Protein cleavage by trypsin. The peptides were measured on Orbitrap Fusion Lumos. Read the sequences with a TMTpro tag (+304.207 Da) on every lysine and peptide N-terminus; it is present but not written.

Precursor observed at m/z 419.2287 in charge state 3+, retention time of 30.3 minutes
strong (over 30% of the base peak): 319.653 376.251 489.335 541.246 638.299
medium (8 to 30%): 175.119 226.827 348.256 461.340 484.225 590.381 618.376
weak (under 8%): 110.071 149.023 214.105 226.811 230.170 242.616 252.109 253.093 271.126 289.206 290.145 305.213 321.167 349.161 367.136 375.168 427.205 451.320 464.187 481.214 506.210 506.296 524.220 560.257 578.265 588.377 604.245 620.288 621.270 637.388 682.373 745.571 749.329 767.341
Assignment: ALEPGGHDR (prob. 0.99)
Mods: only the fixed ones
Chemical formula: C47[13C]7H87N15[15N]2O17
Monoisotopic mass: 1254.6641 Da
Explained intensity: 92%
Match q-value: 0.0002
Peak labels: 376.25 (b1), 489.34 (b2), 541.25 (y5), 638.30 (y6), 319.65 (y6^2+), 618.38 (b3), 175.12 (y1), 484.23 (y4), 348.26 (a1), 461.34 (a2), 590.38 (a3), 464.19 (int. PGGHD), 621.27 (y6-NH3), 305.21 (tag ion), 524.22 (y5-NH3), 749.33 (y7-H2O), 427.21 (y3), 375.17 (y7-H2O^2+), 214.11 (y3^2+), 290.15 (y2), 271.13 (y5^2+), 110.07 (immonium H), 367.14 (int. GGHD), 349.16 (int. PGGH), 252.11 (int. GGH), 242.62 (y4^2+), 620.29 (y6-H2O), 767.34 (y7), 253.09 (int. HD)